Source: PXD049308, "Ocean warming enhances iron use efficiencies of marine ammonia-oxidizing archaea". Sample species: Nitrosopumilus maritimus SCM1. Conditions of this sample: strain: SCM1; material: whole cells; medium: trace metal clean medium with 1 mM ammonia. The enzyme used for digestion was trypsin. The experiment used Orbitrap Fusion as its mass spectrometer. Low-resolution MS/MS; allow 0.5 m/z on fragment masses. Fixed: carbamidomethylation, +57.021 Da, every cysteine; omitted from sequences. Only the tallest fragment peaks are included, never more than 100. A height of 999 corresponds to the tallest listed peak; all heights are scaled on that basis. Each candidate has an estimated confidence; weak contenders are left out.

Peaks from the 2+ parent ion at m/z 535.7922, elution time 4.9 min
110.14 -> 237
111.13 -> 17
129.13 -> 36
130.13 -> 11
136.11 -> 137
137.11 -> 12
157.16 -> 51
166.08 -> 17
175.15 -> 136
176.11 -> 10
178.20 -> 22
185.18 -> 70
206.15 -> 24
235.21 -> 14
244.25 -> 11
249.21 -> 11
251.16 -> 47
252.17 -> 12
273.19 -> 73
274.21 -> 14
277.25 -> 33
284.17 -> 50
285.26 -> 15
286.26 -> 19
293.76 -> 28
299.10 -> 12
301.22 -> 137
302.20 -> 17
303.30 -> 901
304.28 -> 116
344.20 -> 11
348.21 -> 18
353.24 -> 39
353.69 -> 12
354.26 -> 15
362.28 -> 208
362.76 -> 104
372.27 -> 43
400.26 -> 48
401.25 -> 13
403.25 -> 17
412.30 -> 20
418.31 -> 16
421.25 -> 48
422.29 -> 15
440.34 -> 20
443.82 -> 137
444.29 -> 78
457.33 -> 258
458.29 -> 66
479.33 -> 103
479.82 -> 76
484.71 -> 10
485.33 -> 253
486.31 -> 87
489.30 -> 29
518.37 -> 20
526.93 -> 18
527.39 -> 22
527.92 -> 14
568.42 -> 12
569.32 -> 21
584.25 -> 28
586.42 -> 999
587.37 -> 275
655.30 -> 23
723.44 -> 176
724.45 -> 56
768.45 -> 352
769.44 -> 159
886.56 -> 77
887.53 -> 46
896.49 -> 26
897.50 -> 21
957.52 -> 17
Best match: LAYHPADKR (confidence 0.99)
Mods: none; Formula: C48H75N15O13; Calculated monoisotopic mass: 1069.5669 Da; Bond coverage: 7 of 8; Neutral mass: 1069.570 Da; Residues whose order the peaks leave open: A6-D7
Assigned peaks: 175.15 -> y1 +R, 303.30 -> y2 +K, 489.30 -> y4 +AD, 586.42 -> y5 +P, 293.76 -> y5^2, 723.44 -> y6 +H, 362.28 -> y6^2, 886.56 -> y7 +Y, 443.82 -> y7^2, 479.33 -> y8^2 +A, 185.18 -> b2 +LA, 485.33 -> b4 +YH, 768.45 -> b7 +PAD, 896.49 -> b8 +K, 400.26 -> y3-H2O, 569.32 -> y5-NH3, 457.33 -> a4, 110.14 -> imm H, 136.11 -> imm Y, 486.31 -> b4 iso1, 587.37 -> y5 iso1, 724.45 -> y6 iso1, 769.44 -> b7 iso1, 887.53 -> y7 iso1